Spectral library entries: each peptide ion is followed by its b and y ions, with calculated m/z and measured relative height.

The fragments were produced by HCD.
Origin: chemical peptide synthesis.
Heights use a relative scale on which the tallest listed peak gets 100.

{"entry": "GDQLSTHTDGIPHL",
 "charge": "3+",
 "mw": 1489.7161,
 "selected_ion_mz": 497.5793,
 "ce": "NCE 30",
 "x": [132.102, 173.056, 269.161, 301.114, 366.214, 414.198, 445.230, 495.754, 536.319, 539.270, 595.812, 659.841, 752.394, 889.453, 1077.532],
 "int": [14, 41, 25, 37, 99, 6, 38, 24, 12, 100, 60, 8, 20, 6, 3],
 "annotation": ["y1", "b2", "y2", "b3", "y3", "b4", "y8^2+", "y9^2+", "y5", "y10^2+", "y11^2+", "y12^2+", "y7", "y8", "y10"]}

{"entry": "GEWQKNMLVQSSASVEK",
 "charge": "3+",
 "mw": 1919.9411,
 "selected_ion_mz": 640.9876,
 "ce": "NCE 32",
 "x": [147.113, 187.071, 276.155, 373.151, 375.224, 418.211, 437.697, 462.256, 494.239, 501.209, 533.293, 607.803, 620.325, 629.304, 707.357, 710.877, 743.347, 835.416, 874.388, 934.484, 987.472, 1047.568, 1086.540, 1292.651],
 "int": [32, 12, 21, 8, 13, 5, 12, 26, 6, 8, 20, 3, 45, 10, 100, 6, 26, 74, 50, 49, 34, 7, 9, 2],
 "annotation": ["y1", "b2", "y2", "b3", "y3", "y8^2+", "b7^2+", "y4", "b8^2+", "b4", "y5", "b10^2+", "y6", "b5", "y7", "y13^2+", "b6", "y8", "b7", "y9", "b8", "y10", "b9", "y12"]}

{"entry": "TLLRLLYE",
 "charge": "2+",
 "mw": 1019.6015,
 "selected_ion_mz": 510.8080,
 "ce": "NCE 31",
 "x": [148.060, 215.139, 311.124, 355.750, 484.324, 597.408, 693.393, 710.492, 806.477, 873.556, 919.561],
 "int": [31, 17, 36, 2, 14, 20, 15, 67, 100, 26, 7],
 "annotation": ["y1", "b2", "y2", "b6^2+", "b4", "b5", "y5", "b6", "y6", "b7", "y7"]}

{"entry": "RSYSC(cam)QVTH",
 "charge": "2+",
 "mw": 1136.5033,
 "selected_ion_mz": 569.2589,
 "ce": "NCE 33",
 "x": [156.077, 244.140, 257.124, 327.637, 356.193, 391.666, 407.204, 441.200, 491.724, 494.236, 654.266, 782.325, 881.393, 981.409, 982.441],
 "int": [100, 1, 44, 3, 4, 5, 3, 2, 11, 7, 11, 37, 34, 2, 45],
 "annotation": ["y1", "b2", "y2", "b5^2+", "y3", "b6^2+", "b3", "b7^2+", "b8^2+", "b4", "b5", "b6", "b7", "y8", "b8"]}

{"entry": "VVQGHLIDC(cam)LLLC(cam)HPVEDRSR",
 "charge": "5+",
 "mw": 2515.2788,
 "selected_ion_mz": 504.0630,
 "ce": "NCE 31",
 "x": [175.119, 199.144, 209.630, 262.151, 267.143, 327.203, 332.505, 381.199, 385.849, 418.252, 423.544, 429.725, 461.238, 498.254, 498.933, 521.283, 533.279, 552.277, 578.270, 590.619, 628.314, 634.812, 691.354, 730.702, 747.896, 752.386, 773.388, 806.411, 827.911, 858.443, 878.455, 885.425, 941.967, 995.502, 998.509],
 "int": [12, 14, 4, 4, 14, 1, 4, 1, 6, 8, 8, 34, 5, 28, 4, 4, 6, 4, 74, 3, 5, 100, 77, 2, 15, 2, 2, 2, 9, 8, 2, 19, 3, 1, 2],
 "annotation": ["y1", "b2", "y3^2+", "y2", "y4^2+", "b3", "y8^3+", "y6^2+", "y9^3+", "y3", "y10^3+", "y7^2+", "y11^3+", "y8^2+", "y12^3+", "b5", "y4", "y13^3+", "y9^2+", "y14^3+", "y15^3+", "y10^2+", "y11^2+", "y18^3+", "y12^2+", "b19^3+", "y19^3+", "y20^3+", "y13^2+", "y7", "b15^2+", "y14^2+", "y15^2+", "y8", "y16^2+"]}

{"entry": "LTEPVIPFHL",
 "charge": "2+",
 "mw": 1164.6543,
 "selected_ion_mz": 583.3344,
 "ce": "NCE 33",
 "x": [215.139, 269.161, 411.747, 416.229, 513.282, 626.366, 725.434, 822.487, 951.530, 1052.578],
 "int": [11, 26, 40, 5, 100, 23, 6, 47, 7, 4],
 "annotation": ["b2", "y2", "y7^2+", "y3", "y4", "y5", "y6", "y7", "y8", "y9"]}

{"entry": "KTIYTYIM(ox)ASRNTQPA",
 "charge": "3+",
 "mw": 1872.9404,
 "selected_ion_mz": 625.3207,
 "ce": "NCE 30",
 "x": [187.108, 230.150, 343.234, 506.297, 515.768, 607.345, 672.853, 729.874, 770.408, 773.390, 780.398, 822.906, 844.427, 883.492, 991.463],
 "int": [100, 2, 3, 3, 1, 4, 2, 2, 12, 2, 10, 3, 31, 6, 2],
 "annotation": ["y2", "b2", "b3", "b4", "b8^2+", "b5", "b11^2+", "b12^2+", "b6", "y7", "b13^2+", "y14^2+", "y8", "b7", "y9"]}

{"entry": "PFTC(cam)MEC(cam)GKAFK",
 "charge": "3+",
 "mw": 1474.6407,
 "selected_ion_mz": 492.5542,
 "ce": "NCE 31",
 "x": [147.113, 245.128, 294.181, 346.176, 355.686, 365.218, 485.728, 493.313, 506.207, 550.335, 565.743, 591.741, 616.267, 637.247, 689.801, 710.365, 766.290, 839.408, 970.448, 1130.479],
 "int": [60, 42, 22, 13, 17, 29, 14, 6, 57, 44, 63, 8, 100, 16, 64, 72, 10, 54, 61, 19],
 "annotation": ["y1", "b2", "y2", "b3", "y6^2+", "y3", "y8^2+", "y4", "b4", "y5", "y9^2+", "b10^2+", "y10^2+", "b5", "y11^2+", "y6", "b6", "y7", "y8", "y9"]}

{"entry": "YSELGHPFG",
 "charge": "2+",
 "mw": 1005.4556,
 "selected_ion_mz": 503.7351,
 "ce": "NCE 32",
 "x": [223.108, 251.103, 320.160, 380.145, 422.203, 457.219, 514.241, 627.325, 687.310, 756.367, 843.400],
 "int": [100, 36, 91, 7, 5, 9, 34, 37, 4, 35, 81],
 "annotation": ["y2", "b2", "y3", "b3", "y8^2+", "y4", "y5", "y6", "b6", "y7", "y8"]}

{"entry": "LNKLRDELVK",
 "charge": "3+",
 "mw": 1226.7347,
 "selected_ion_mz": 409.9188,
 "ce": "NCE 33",
 "x": [147.113, 228.134, 246.181, 356.229, 359.265, 370.724, 380.222, 435.246, 436.764, 488.308, 491.788, 500.811, 541.322, 557.833, 603.335, 759.436, 869.484, 872.520, 982.568],
 "int": [100, 12, 32, 2, 7, 4, 5, 26, 22, 9, 9, 48, 7, 80, 2, 4, 35, 8, 7],
 "annotation": ["y1", "b2", "y2", "b3", "y3", "b6^2+", "y6^2+", "b7^2+", "y7^2+", "y4", "b8^2+", "y8^2+", "b9^2+", "y9^2+", "y5", "y6", "b7", "y7", "b8"]}

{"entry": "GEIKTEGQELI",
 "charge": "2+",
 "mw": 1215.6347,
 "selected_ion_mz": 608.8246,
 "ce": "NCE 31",
 "x": [132.102, 187.071, 245.186, 300.155, 374.229, 422.214, 486.735, 529.298, 658.341, 715.362, 843.421, 917.494, 972.463, 1030.578, 1085.547],
 "int": [27, 25, 37, 10, 2, 12, 22, 10, 15, 8, 32, 8, 100, 7, 15],
 "annotation": ["y1", "b2", "y2", "b3", "y3", "b8^2+", "b9^2+", "b5", "b6", "b7", "b8", "y8", "b9", "y9", "b10"]}